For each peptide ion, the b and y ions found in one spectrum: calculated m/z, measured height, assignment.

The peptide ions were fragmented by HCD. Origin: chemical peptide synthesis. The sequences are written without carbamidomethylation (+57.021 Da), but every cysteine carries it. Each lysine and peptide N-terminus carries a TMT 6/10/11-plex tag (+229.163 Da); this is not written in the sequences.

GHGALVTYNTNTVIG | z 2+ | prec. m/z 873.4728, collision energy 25
189.123 [4] [y2]
288.192 [2] [y3]
424.251 [10] [b2]
433.258 [4] [b7^2+]
514.790 [2] [b8^2+]
552.309 [4] [b4]
571.811 [17] [b9^2+]
622.335 [29] [b10^2+]
665.393 [13] [b5]
679.357 [31] [b11^2+]
729.881 [100] [b12^2+]
730.381 [54] [y14^2+]
764.462 [33] [b6]
779.415 [37] [b13^2+]
835.957 [25] [b14^2+]
865.509 [17] [b7]
1028.573 [12] [b8]
1142.616 [13] [b9]
1243.663 [6] [b10]
1357.706 [6] [b11]

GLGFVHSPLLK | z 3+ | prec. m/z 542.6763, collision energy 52
287.192 [24] [b1]
376.276 [46] [y1]
400.276 [27] [b2]
457.297 [100] [b3]
489.360 [32] [y2]
602.444 [11] [y3]
604.366 [84] [b4]
699.497 [8] [y4]
703.434 [16] [b5]
786.529 [1] [y5]

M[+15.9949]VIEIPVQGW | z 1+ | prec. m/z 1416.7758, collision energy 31
205.097 [2] [y1]
377.206 [11] [b1]
390.177 [5] [y3]
476.274 [13] [b2]
586.298 [19] [y5]
589.358 [16] [b3]
699.382 [4] [y6]
718.401 [100] [b4]
831.485 [73] [b5]
928.538 [4] [b6]
1027.606 [7] [b7]
1155.665 [4] [b8]
1212.686 [3] [b9]

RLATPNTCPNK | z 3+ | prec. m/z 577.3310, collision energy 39
193.639 [3] [b1^2+]
285.700 [1] [b3^2+]
294.189 [16] [y3^2+]
336.224 [7] [b4^2+]
374.205 [4] [y4^2+]
376.276 [28] [y1]
384.750 [2] [b5^2+]
386.271 [2] [b1]
441.772 [24] [b6^2+]
490.319 [24] [y2]
492.295 [16] [b7^2+]
530.276 [7] [y7^2+]
572.311 [24] [b8^2+]
587.371 [100] [y3]
671.440 [6] [b4]
747.402 [12] [y4]
848.450 [5] [y5]
882.536 [7] [b6]
962.493 [2] [y6]
983.584 [3] [b7]

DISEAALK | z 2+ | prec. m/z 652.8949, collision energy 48
345.197 [100] [b1]
376.276 [26] [y1]
458.281 [15] [b2]
489.360 [10] [y2]
545.313 [15] [b3]
560.397 [6] [y3]
631.434 [5] [y4]
674.356 [26] [b4]
745.393 [19] [b5]
760.477 [1] [y5]
816.430 [8] [b6]
847.509 [2] [y6]
929.514 [1] [b7]

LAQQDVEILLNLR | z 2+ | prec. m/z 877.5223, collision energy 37
175.119 [52] [y1]
288.203 [12] [y2]
343.254 [95] [b1]
402.246 [17] [y3]
414.291 [51] [b2]
515.330 [18] [y4]
542.350 [52] [b3]
628.414 [21] [y5]
670.409 [21] [b4]
741.498 [40] [y6]
785.435 [100] [b5]
870.541 [26] [y7]
884.504 [24] [b6]
969.609 [97] [y8]
1013.547 [96] [b7]
1084.636 [30] [y9]
1126.631 [54] [b8]
1212.695 [29] [y10]
1239.715 [30] [b9]
1340.753 [37] [y11]
1352.799 [11] [b10]
1411.790 [83] [y12]
1466.842 [8] [b11]
1579.926 [13] [b12]

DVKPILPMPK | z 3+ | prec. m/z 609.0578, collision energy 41
237.168 [3] [y2^2+]
345.197 [21] [b1]
376.276 [16] [y1]
401.265 [24] [b3^2+]
444.266 [10] [b2]
449.792 [14] [b4^2+]
473.328 [100] [y2]
506.334 [42] [b5^2+]
562.876 [23] [b6^2+]
604.369 [10] [y3]
611.402 [2] [b7^2+]
676.922 [2] [b8^2+]
691.454 [1] [y8^2+]
701.422 [35] [y4]
740.988 [2] [y9^2+]
801.523 [10] [b3]
814.506 [7] [y5]
898.576 [3] [b4]
1011.660 [5] [b5]
1024.643 [6] [y7]
1124.744 [4] [b6]

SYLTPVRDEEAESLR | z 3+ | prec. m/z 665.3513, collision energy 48
175.119 [100] [y1]
288.203 [10] [y2]
317.202 [62] [b1]
375.235 [24] [y3]
480.266 [66] [b2]
504.278 [3] [y4]
523.813 [1] [b7^2+]
575.315 [10] [y5]
593.350 [31] [b3]
645.848 [3] [b9^2+]
650.828 [1] [y11^2+]
694.397 [17] [b4]
704.357 [4] [y6]
710.370 [5] [b10^2+]
833.400 [7] [y7]
890.518 [2] [b6]
948.427 [4] [y8]

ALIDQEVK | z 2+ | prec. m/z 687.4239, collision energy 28
301.207 [39] [b1]
376.276 [50] [y1]
414.291 [44] [b2]
475.344 [32] [y2]
527.375 [34] [b3]
604.387 [18] [y3]
642.402 [100] [b4]
732.445 [76] [y4]
770.461 [6] [b5]
847.472 [31] [y5]
899.504 [25] [b6]
960.556 [20] [y6]
998.572 [13] [b7]
1073.640 [14] [y7]

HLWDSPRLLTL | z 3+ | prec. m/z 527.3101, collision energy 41
132.102 [16] [y1]
184.118 [5] [b1^2+]
233.150 [11] [y2]
240.660 [2] [b2^2+]
333.700 [7] [b3^2+]
367.229 [100] [b1]
391.213 [12] [b4^2+]
434.729 [3] [b5^2+]
480.313 [46] [b2]
483.256 [1] [b6^2+]
561.306 [33] [b7^2+]
615.419 [2] [y5]
617.848 [9] [b8^2+]
666.393 [4] [b3]
674.390 [6] [b9^2+]
712.472 [13] [y6]
781.419 [16] [b4]
799.504 [21] [y7]
868.451 [5] [b5]
914.531 [17] [y8]
1100.610 [2] [y9]

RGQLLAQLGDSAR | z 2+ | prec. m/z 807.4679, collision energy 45
175.119 [84] [y1]
246.156 [12] [y2]
333.188 [100] [y3]
386.271 [12] [b1]
434.782 [13] [b6^2+]
443.293 [20] [b2]
448.215 [4] [y4]
498.811 [24] [b7^2+]
505.237 [6] [y5]
571.351 [7] [b3]
583.864 [3] [b9^2+]
618.321 [7] [y6]
641.377 [10] [b10^2+]
684.435 [9] [b4]
684.893 [1] [b11^2+]
746.379 [3] [y7]
797.519 [11] [b5]
817.416 [11] [y8]
868.557 [20] [b6]
930.500 [9] [y9]
996.615 [13] [b7]
1043.584 [5] [y10]
1166.721 [2] [b9]
1171.643 [2] [y11]
1228.664 [14] [y12]
1281.748 [17] [b10]
1368.780 [2] [b11]